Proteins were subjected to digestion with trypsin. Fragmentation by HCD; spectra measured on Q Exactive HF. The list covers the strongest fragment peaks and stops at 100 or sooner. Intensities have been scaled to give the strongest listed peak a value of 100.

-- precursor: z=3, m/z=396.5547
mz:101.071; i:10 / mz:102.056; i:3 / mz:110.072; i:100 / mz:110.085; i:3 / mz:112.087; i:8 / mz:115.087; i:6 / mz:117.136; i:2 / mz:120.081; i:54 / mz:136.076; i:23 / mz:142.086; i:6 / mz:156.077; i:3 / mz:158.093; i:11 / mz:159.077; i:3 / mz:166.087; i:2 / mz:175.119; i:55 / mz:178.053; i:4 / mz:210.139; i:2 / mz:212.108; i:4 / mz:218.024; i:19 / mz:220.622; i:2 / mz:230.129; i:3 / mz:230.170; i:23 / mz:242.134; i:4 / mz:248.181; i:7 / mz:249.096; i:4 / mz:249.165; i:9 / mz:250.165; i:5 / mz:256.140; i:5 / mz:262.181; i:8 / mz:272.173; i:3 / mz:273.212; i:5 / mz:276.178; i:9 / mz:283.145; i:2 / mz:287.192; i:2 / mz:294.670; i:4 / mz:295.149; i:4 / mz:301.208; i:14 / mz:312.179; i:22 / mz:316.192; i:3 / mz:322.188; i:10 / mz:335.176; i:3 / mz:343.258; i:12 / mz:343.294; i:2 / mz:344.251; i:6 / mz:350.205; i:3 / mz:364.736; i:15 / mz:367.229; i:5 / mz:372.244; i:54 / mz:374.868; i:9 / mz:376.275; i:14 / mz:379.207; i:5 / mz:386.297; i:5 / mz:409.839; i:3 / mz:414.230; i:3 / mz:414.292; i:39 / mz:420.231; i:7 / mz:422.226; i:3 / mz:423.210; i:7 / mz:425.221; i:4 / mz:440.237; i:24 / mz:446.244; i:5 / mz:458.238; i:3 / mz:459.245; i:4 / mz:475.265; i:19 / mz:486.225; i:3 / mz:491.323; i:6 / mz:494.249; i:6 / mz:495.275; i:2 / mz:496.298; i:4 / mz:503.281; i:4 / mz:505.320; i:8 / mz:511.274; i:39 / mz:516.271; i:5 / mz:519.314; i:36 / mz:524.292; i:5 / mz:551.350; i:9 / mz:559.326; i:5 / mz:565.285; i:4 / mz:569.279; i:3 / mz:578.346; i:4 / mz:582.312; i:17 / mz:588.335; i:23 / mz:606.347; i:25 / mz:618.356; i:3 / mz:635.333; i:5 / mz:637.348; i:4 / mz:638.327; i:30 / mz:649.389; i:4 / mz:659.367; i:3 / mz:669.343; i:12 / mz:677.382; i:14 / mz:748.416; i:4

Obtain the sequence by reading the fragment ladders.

For precursor m/z 396.5547 and charge 3+: neutral mass 1186.642 Da.

The y series goes from the C-terminus, and its starting value is water plus a proton (19.018):
y1 175.119: +156.101 = R
y2 312.179: +137.060 = H
y3 440.237: +128.058 = Q
y4 511.274: +71.037 = A
y5 582.312: +71.038 = A
y6 669.343: +87.031 = S
Step from the final y ion to the whole peptide (MH+): 518.31 = a gap that this step does not resolve

b series, N-terminal residue first, counted from a proton (1.007):
b1 301.208: +300.201 = A with the terminal +229.16
b2 372.244: +71.036 = A
b3 519.314: +147.070 = F
b4 606.347: +87.033 = S
b5 677.382: +71.035 = A
b6 748.416: +71.034 = A
Gap between the last b ion and the whole peptide (MH+, less water): 421.22 = a gap that this step does not resolve

The peptide that matches is [+229.1629]-AAFSAAQHR, with a calculated mass of 1186.641 Da.

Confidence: 0.99
What each peak is: 101.071: imm Q; 110.072: imm H; 112.087: imm R-NH3; 120.081: imm F; 158.093: y1-NH3; 159.077: internal SA; 175.119: y1; 212.108: y3-NH3(2+); 220.622: y3(2+); 230.170: tag ion; 256.140: y4(2+); 273.212: a1; 283.145: y5-NH3(2+); 295.149: y2-NH3; 301.208: b1; 312.179: y2; 335.176: y6(2+); 344.251: a2; 372.244: b2; 422.226: y3-H2O; 423.210: y3-NH3; 440.237: y3; 491.323: a3; 494.249: y4-NH3; 511.274: y4; 519.314: b3; 565.285: y5-NH3; 582.312: y5; 588.335: b4-H2O; 606.347: b4; 649.389: a5; 659.367: b5-H2O; 669.343: y6; 677.382: b5; 748.416: b6